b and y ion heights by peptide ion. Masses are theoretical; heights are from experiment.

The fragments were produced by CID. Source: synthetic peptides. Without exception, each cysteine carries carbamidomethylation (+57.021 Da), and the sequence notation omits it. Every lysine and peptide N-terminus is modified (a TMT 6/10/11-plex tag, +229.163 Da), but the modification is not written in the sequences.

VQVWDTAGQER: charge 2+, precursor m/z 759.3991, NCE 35
[1343.6793 9] <b10>
[1214.6367 4] <b9>
[1189.5596 20] <y10>
[1086.5781 4] <b8>
[1061.5011 12] <y9>
[1029.5566 9] <b7>
[962.4326 21] <y8>
[958.5195 6] <b6>
[857.4719 89] <b5>
[776.3533 8] <y7>
[742.4449 10] <b4>
[661.3264 100] <y6>
[560.2787 4] <y5>
[556.3656 20] <b3>
[489.2416 4] <y4>
[457.2972 25] <b2>
[329.2386 17] <b1>